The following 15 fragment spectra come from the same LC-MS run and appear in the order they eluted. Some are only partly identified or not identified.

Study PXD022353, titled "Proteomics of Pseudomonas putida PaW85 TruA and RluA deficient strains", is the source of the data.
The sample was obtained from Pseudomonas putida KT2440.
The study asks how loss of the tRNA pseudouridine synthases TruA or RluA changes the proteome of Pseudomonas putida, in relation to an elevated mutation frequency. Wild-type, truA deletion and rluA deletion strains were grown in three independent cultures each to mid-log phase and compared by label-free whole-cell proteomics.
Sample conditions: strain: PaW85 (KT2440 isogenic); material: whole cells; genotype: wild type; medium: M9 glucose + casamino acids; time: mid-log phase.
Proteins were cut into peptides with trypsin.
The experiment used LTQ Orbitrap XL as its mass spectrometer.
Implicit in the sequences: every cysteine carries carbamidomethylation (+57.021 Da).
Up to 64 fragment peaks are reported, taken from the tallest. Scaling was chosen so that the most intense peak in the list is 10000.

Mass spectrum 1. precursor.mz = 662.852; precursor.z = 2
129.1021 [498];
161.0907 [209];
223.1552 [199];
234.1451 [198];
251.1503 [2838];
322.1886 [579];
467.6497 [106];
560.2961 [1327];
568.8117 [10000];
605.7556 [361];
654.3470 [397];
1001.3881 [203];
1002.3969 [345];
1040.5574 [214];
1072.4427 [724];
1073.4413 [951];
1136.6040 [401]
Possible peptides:
* STPPARPQAGQSK: low
Measured neutral mass: 1323.689 Da
Labelled peaks: 234.1451 y2+ | 1136.6040 y11+ | 568.8117 y11++ | 129.1021 y1-H2O+ | 560.2961 y11-NH3++ | 161.0907 a2+ | 654.3470 prec-NH3++

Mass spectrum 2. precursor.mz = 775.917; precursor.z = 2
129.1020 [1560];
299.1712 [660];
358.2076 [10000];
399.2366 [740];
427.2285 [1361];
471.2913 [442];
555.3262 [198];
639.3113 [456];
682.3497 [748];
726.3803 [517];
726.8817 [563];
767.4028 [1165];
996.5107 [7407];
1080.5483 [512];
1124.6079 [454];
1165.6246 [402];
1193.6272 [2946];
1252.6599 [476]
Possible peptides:
* VAQGAKPGEGGQLPGGK: fairly high
Intensity explained: 99%
Bonds covered: 6 of 16
Protein: Glutamate synthase [NADPH] large chain (gltB, Q88CV4)
Protein positions: 931-947
Taxon: Pseudomonas putida
Measured neutral mass: 1549.819 Da
Labelled peaks: 358.2076 y4+ | 471.2913 y5+ | 996.5107 y11+ | 1124.6079 y12+ | 1252.6599 y14+ | 726.3803 y16++ | 299.1712 b3+ | 427.2285 b5+ | 555.3262 b6+ | 1080.5483 b12+ | 1193.6272 b13+ | 129.1020 y1-H2O+ | 682.3497 y15-NH3++ | 399.2366 a5+ | 1165.6246 a13+ | 767.4028 prec-NH3++ | 726.8817 y16++ isotope

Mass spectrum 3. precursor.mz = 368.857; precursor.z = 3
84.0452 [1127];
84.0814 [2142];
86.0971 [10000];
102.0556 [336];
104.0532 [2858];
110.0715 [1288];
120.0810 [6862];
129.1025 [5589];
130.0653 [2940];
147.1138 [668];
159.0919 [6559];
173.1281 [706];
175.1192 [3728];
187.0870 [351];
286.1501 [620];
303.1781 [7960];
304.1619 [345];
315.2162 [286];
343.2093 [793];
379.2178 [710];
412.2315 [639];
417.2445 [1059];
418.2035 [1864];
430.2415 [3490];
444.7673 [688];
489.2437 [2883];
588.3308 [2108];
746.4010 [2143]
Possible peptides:
* RSVSWADQR: high
Intensity explained: 42%
Bonds covered: 6 of 8
Protein: Dyp-type peroxidase family protein (PP_3248, Q88HV5)
Protein positions: 215-223
Taxon: Pseudomonas putida
Measured neutral mass: 1103.549 Da
Labelled peaks: 175.1192 y1+ | 303.1781 y2+ | 418.2035 y3+ | 489.2437 y4+ | 343.2093 b3+ | 430.2415 b4+ | 286.1501 y2-NH3+ | 412.2315 b4-H2O+ | 315.2162 a3+ | 84.0452 imm. Q-NH3 | 159.0919 imm. W

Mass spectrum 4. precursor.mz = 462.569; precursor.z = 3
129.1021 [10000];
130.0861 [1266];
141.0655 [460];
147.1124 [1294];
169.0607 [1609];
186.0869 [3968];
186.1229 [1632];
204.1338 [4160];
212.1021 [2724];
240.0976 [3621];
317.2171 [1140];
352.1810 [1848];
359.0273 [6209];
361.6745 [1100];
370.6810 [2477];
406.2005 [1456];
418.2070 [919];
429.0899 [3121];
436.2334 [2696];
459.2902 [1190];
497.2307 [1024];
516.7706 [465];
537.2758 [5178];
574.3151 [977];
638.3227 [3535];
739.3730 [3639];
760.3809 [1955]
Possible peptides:
* [-17.0265]-QEISGKDADAALGK: high
Intensity explained: 35%
Bonds covered: 7 of 13
Protein: Serine hydroxymethyltransferase 2 (glyA2, Q88Q27)
Protein positions: 325-338
Taxon: Pseudomonas putida
Measured neutral mass: 1384.685 Da
Labelled peaks: 147.1124 y1+ | 204.1338 y2+ | 317.2171 y3+ | 459.2902 y5+ | 574.3151 y6+ | 760.3809 y8+ | 516.7706 y11++ | 129.1021 y1-H2O+ | 130.0861 y1-NH3+ | 186.1229 y2-H2O+

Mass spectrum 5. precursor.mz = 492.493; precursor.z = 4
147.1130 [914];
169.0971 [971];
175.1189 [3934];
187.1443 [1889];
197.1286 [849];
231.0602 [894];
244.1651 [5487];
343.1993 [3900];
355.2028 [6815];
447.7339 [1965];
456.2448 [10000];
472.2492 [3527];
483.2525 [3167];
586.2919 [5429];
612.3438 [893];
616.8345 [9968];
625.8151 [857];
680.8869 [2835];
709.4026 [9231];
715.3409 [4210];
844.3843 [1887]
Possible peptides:
* RLSDNEELDDAPASAHVK: fairly high
Intensity explained: 44%
Bonds covered: 7 of 17
Protein: Dyp-type peroxidase family protein (PP_3248, Q88HV5)
Protein positions: 182-199
Taxon: Pseudomonas putida
Measured neutral mass: 1965.943 Da
Labelled peaks: 147.1130 y1+ | 612.3438 y6+ | 709.4026 y7+ | 355.2028 y7++ | 472.2492 b4+ | 586.2919 b5+ | 715.3409 b6+ | 844.3843 b7+ | 169.0971 int(AP) | 231.0602 int(DD)

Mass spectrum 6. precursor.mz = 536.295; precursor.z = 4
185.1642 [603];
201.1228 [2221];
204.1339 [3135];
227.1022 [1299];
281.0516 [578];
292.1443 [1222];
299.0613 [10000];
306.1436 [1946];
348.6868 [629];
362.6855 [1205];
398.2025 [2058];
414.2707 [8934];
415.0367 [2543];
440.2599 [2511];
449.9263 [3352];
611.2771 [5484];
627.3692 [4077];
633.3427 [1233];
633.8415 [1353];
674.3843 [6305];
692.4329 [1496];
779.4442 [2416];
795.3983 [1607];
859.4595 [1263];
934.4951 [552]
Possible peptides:
* DKETHLAPETLKDIHPLGK: fairly high
Intensity explained: 55%
Bonds covered: 6 of 18
Protein: Glutathione S-transferase family protein (PP_2474, Q88K19)
Protein positions: 34-52
Taxon: Pseudomonas putida
Measured neutral mass: 2141.151 Da
Labelled peaks: 204.1339 y2+ | 414.2707 y4+ | 779.4442 y7+ | 674.3843 y12++ | 449.9263 y12+++ | 611.2771 b5+ | 306.1436 b5++ | 362.6855 b6++ | 795.3983 b7+ | 398.2025 b7++ | 227.1022 b2-NH3+

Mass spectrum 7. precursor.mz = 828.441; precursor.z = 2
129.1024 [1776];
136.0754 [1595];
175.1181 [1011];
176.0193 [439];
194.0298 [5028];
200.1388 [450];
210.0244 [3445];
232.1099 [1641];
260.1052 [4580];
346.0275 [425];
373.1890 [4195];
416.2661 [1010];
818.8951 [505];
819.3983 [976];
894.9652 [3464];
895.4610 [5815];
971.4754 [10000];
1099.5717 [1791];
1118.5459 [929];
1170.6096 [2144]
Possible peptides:
* CVLLAKPEDVDAVAR: high
Intensity explained: 50%
Bonds covered: 6 of 14
Protein: Phosphate acetyltransferase (pta, Q88PS4)
Protein positions: 414-428
Taxon: Pseudomonas putida
Measured neutral mass: 1654.867 Da
Labelled peaks: 175.1181 y1+ | 971.4754 y9+ | 1099.5717 y10+ | 1170.6096 y11+ | 260.1052 b2+ | 373.1890 b3+ | 232.1099 a2+ | 200.1388 int(AK)

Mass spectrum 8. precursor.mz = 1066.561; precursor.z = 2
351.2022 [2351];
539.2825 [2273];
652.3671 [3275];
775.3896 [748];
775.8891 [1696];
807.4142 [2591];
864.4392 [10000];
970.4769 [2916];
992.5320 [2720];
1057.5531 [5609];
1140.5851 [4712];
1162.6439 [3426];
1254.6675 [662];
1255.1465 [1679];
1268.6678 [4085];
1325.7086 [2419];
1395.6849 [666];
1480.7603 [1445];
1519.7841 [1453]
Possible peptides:
* VSLGGAQGHYGIKPDLSTFGK: fairly high
Intensity explained: 90%
Bonds covered: 8 of 20
Protein: Glutamate-1-semialdehyde 2,1-aminomutase (hemL, Q88DP0)
Protein positions: 245-265
Taxon: Pseudomonas putida
Measured neutral mass: 2131.107 Da
Labelled peaks: 351.2022 y3+ | 539.2825 y5+ | 652.3671 y6+ | 864.4392 y8+ | 992.5320 y9+ | 1162.6439 y11+ | 1325.7086 y12+ | 1519.7841 y14+ | 807.4142 b9+ | 970.4769 b10+ | 1140.5851 b12+ | 1268.6678 b13+ | 1480.7603 b15+ | 1057.5531 prec-H2O++

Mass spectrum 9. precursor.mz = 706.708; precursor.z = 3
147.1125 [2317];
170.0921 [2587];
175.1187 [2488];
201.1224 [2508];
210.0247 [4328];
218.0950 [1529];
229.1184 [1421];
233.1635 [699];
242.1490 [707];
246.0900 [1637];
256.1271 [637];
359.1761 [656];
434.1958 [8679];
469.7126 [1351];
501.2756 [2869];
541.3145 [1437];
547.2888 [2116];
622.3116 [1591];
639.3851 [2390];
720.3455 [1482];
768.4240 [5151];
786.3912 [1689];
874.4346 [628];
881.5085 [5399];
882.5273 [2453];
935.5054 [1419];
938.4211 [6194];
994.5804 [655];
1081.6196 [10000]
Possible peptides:
* KAMFQNM[+15.9949]AVSLIEHELIK: low
* KAM[+15.9949]FQNMAVSLIEHELIK: low
Too few site-determining ions to place the modification firmly.
Protein: Large ribosomal subunit protein bL17 (rplQ, Q88QL0)
Protein positions: 18-35
Taxon: Pseudomonas putida
Measured neutral mass: 2117.102 Da
Labelled peaks (best match): 147.1125 y1+ | 639.3851 y5+ | 768.4240 y6+ | 881.5085 y7+ | 1081.6196 y9+ | 541.3145 y9++ | 720.3455 b6+ | 434.1958 b7++ | 938.4211 b8+ | 469.7126 b8++ | 201.1224 int(SL)

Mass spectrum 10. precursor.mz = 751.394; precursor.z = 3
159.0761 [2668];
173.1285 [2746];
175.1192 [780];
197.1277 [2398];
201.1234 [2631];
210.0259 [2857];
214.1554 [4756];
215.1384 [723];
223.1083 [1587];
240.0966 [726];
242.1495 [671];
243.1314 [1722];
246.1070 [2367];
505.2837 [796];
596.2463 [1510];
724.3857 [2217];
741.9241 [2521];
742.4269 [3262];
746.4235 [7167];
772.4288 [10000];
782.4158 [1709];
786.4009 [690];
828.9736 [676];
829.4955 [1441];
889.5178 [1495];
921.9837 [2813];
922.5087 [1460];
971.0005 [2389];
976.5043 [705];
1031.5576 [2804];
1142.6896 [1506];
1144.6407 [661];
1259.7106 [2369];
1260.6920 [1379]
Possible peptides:
* [-17.0265]-QQNNQIPIIMLTAKGDELSR: fairly high
Intensity explained: 20%
Bonds covered: 5 of 19
Protein: DNA-binding dual transcriptional regulator OmpR (ompR, Q88R87)
Protein positions: 78-97
Taxon: Pseudomonas putida
Measured neutral mass: 2251.160 Da
Labelled peaks: 175.1192 y1+ | 976.5043 y9+ | 772.4288 y14++ | 828.9736 y15++ | 240.0966 b2+ | 596.2463 b5+ | 786.4009 y7-H2O+

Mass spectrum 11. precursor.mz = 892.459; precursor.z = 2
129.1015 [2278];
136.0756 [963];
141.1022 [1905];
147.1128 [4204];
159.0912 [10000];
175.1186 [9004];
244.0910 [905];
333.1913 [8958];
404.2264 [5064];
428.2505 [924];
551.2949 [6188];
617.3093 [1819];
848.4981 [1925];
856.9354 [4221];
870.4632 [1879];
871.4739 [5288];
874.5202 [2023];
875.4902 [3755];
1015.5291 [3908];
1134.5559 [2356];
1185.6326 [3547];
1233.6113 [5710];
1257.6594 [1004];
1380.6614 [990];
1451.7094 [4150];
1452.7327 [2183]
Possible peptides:
* APTEQEIHDLVFAWK: fairly high
Intensity explained: 66%
Bonds covered: 8 of 14
Protein: Bifunctional purine biosynthesis protein PurH (purH, Q88DK3)
Protein positions: 414-428
Taxon: Pseudomonas putida
Measured neutral mass: 1782.903 Da
Labelled peaks: 147.1128 y1+ | 333.1913 y2+ | 404.2264 y3+ | 551.2949 y4+ | 1015.5291 y8+ | 1257.6594 y10+ | 856.9354 y14++ | 1134.5559 b10+ | 1233.6113 b11+ | 617.3093 b11++ | 1380.6614 b12+ | 1451.7094 b13+ | 129.1015 y1-H2O+ | 141.1022 a2+ | 159.0912 imm. W

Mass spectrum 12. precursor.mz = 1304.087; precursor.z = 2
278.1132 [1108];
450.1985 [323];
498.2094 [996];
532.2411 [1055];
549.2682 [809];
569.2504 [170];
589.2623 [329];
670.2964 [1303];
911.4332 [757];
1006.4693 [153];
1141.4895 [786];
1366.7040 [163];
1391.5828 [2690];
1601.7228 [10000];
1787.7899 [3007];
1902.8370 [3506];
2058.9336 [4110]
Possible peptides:
* TAYNVGVDWPISYDDLQTAYCR: low
* TAYNVGVDWPLSYDDLQTAYCR: low
Mass alone cannot separate the I and L versions.
Measured neutral mass: 2606.159 Da
Labelled peaks (best match): 498.2094 y3+ | 569.2504 y4+ | 670.2964 y5+ | 911.4332 y7+ | 1141.4895 y9+ | 1391.5828 y11+ | 1601.7228 y13+ | 1787.7899 y14+ | 1902.8370 y15+ | 2058.9336 y17+ | 450.1985 b4+ | 549.2682 b5+ | 1006.4693 b9+ | 532.2411 b5-NH3+ | 589.2623 b6-NH3+ | 278.1132 int(YN)

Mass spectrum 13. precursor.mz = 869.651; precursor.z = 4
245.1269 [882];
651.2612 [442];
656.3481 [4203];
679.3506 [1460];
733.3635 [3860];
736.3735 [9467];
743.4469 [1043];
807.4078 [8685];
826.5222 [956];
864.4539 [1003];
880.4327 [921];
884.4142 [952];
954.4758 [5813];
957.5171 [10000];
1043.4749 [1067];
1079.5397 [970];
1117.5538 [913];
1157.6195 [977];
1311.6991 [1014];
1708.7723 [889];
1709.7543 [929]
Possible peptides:
* LHTELGYGDGYGSTSGLPFYENYFAGGFNSVR: low
Measured neutral mass: 3474.575 Da
Labelled peaks: 679.3506 y6+ | 736.3735 y7+ | 807.4078 y8+ | 954.4758 y9+ | 884.4142 y15++ | 1043.4749 b10+ | 1708.7723 b17+ | 245.1269 int(PF)

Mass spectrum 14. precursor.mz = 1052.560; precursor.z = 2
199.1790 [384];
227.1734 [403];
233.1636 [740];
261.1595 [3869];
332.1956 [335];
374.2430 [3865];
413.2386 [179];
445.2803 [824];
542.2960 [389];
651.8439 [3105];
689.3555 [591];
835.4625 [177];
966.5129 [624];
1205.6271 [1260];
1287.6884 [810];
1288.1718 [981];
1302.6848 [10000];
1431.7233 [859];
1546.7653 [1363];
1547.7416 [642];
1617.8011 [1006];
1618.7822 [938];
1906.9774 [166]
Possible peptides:
* LFLLADEPPAAMGAAFSAALK: fairly high
Intensity explained: 86%
Bonds covered: 9 of 20
Protein: Transcriptional regulator, AraC family (PP_4482, Q88EI1)
Protein positions: 70-90
Taxon: Pseudomonas putida
Measured neutral mass: 2103.105 Da
Labelled peaks: 835.4625 y9+ | 966.5129 y10+ | 1205.6271 y13+ | 1302.6848 y14+ | 651.8439 y14++ | 1431.7233 y15+ | 1546.7653 y16+ | 1617.8011 y17+ | 261.1595 b2+ | 374.2430 b3+ | 233.1636 a2+ | 199.1790 int(LL-CO) | 227.1734 int(LL) | 413.2386 int(LLAD) | 445.2803 int(FLLA)

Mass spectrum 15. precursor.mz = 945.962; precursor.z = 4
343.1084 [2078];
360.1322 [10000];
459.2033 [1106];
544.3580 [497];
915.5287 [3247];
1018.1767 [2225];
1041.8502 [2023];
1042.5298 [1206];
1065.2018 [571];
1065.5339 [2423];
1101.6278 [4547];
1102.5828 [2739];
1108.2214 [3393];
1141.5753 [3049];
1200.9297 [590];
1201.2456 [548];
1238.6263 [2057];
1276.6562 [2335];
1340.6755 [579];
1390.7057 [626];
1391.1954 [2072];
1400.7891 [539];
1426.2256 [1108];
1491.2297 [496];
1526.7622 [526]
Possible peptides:
* NNMVEAAAEATEELMNKYLEEGELSVEEIKAGLR: fairly high
Intensity explained: 55%
Bonds covered: 9 of 33
Protein: Elongation factor G 1 (fusA, Q88QN8)
Protein positions: 220-253
Taxon: Pseudomonas putida
Measured neutral mass: 3779.819 Da
Labelled peaks: 544.3580 y5+ | 915.5287 y8+ | 1101.6278 y10+ | 1400.7891 y13+ | 1390.7057 y24++ | 1426.2256 y25++ | 1065.2018 y29+++ | 1108.2214 y30+++ | 360.1322 b3+ | 459.2033 b4+ | 343.1084 b3-NH3+